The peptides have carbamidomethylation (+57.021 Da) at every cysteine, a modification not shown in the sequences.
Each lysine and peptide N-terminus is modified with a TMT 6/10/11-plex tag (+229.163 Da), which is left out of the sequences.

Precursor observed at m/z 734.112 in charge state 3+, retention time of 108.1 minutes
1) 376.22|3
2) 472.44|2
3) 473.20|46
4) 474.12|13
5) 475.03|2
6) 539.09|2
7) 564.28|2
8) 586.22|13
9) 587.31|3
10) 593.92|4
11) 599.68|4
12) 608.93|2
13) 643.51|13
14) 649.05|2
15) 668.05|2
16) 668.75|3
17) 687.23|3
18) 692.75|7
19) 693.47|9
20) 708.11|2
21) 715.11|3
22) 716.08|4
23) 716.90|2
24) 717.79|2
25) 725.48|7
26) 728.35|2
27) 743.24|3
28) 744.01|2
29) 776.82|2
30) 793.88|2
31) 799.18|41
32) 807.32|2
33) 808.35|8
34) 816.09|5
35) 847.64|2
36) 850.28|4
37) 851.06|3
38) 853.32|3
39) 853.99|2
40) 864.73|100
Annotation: y1 +K at 376.22, y2 +P at 473.20, y3 +I at 586.22, b12^2+ at 692.75, b13^2+ +T at 743.24, b14^2+ +E at 808.35, b15^2+ +I at 864.73, y10^2+ or b11^2+ at 643.51, b14-18^2+ or y5-17 at 799.18, y2 13C at 474.12, y3 13C at 587.31
Proposed sequence: VASLLTTAEAVVTEIPK - near certain
Chemical formula: C94[13C]8H176N20[15N]2O30
Calculated mass: 2199.3132 Da
Intensity explained: 74%
Cleavages seen: 5 of 16
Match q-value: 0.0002
Protein match: 60 kDa heat shock protein, mitochondrial (Hspd1, P63038)
Protein positions: 535-551
Protein's organism: Mus musculus
Specificity: one end was not made by the enzyme
Order not fixed by the main ion series: V1-V12

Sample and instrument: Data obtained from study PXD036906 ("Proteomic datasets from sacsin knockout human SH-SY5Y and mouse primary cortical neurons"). The sample analysed here came from Mus musculus. The sample was digested using trypsin. Acquired with CID fragmentation. Fragment tolerance: 0.5 m/z.